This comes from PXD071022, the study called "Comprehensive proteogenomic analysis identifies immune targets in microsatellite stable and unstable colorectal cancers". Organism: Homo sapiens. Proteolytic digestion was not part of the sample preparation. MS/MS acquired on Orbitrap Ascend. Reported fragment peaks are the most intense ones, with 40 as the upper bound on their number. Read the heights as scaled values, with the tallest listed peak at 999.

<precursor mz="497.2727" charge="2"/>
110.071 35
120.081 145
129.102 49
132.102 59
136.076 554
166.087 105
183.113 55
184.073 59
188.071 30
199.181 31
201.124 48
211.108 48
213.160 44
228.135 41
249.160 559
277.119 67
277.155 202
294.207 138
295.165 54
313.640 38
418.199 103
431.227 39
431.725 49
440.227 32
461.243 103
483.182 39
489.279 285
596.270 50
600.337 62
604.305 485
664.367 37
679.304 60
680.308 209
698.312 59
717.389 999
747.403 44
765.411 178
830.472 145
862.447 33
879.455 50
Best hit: YLIDGSRGI
Match confidence: probable, 90%
Modifications: none | Formula: C44H72N12O14 | Precursor mass error: +1.8 ppm | Matched intensity: 62% | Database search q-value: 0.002 | Protein's organism: Homo sapiens
Peak assignments:
132.102	y1
489.279	y5
604.305	y6
717.389	y7
830.472	y8
277.155	b2
862.447	b8
431.725	b8^2
249.160	a2
136.076	imm Y